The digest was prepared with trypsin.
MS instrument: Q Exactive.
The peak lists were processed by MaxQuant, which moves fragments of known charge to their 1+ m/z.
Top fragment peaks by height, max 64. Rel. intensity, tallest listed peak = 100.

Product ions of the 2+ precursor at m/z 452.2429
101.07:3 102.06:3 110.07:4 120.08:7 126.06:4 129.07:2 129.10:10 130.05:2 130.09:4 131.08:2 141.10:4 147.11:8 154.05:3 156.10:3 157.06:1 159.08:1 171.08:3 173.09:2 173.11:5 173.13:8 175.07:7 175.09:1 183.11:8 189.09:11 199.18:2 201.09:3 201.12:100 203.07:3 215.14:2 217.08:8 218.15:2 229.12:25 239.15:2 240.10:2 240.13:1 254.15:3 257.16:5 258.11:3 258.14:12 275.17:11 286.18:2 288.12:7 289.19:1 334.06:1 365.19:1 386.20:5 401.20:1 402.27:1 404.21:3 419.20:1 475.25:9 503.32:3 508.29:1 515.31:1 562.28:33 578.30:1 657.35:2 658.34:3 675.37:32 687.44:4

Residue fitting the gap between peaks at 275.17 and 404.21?
The spacing comes out at 129.04. That corresponds to glutamate (E), residue mass 129.04.

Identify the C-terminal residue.
Lysine, K.

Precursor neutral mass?
That works out to 902.471 Da: (m/z − 1.00728) × 2.

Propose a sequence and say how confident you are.
1) DLLSAEQK, probability 99%

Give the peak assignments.
201.12 a2, 562.28 y5, 675.37 y6, 229.12 b2, 258.14 y2-17, 275.17 y2, 129.10 y1-18, 475.25 y4, 147.11 y1, 288.12 int SAE, 386.20 y3-18, 257.16 y2-18, 130.09 y1-17, 201.09 int AE, 102.06 imm E, 258.11 int EQ, 101.07 imm Q, 404.21 y3, 658.34 y6-17, 657.35 y6-18, 240.10 int EQ-18, 131.08 int SA-28, 173.09 int AE-28, 401.20 int LSAE, 159.08 int SA

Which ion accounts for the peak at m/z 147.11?
m/z 147.11 is identified as y1, representing the last residue (K), charge 1+.

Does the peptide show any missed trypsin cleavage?
No.